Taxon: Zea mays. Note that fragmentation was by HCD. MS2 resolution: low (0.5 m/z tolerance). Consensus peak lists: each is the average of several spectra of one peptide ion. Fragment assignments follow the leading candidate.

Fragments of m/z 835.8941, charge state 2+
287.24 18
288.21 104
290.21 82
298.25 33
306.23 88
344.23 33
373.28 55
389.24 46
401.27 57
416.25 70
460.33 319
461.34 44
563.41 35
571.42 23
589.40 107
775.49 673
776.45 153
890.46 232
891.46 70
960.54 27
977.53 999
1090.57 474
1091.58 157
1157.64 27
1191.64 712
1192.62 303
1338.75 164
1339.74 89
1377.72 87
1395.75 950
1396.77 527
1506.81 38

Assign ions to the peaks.
290.21 [y2 +DR] | 460.33 [y4 +GI] | 589.40 [y5 +E] | 775.49 [y6 +W] | 890.46 [y7 +D] | 977.53 [y8 +S] | 1090.57 [y9 +I] | 1191.64 [y10 +T] | 1338.75 [y11 +F] | 1395.75 [y12 +G] | 571.42 [y5-H2O] | 960.54 [y8-NH3] | 1377.72 [y12-H2O] | 1506.81 [y13-NH3] | 563.41 [b5-H2O] | 461.34 [y4 M+1] | 776.45 [y6 M+1] | 891.46 [y7 M+1] | 1091.58 [y9 M+1] | 1192.62 [y10 M+1] | 1339.74 [y11 M+1] | 1396.77 [y12 M+1]

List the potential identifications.
FQGFTISDWEGIDR
Chance of being right: 0.99
Next best: none found

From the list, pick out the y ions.
y2, y4, y5, y6, y7, y8, y9, y10, y11 and y12.

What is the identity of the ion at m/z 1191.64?
m/z: 1191.64 | Ion: y10 | Description: the last 10 residues (TISDWEGIDR), charge 1+

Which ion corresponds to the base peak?
The peak at m/z 977.53 is assigned to y8, which represents the last 8 residues (SDWEGIDR), charge 1+.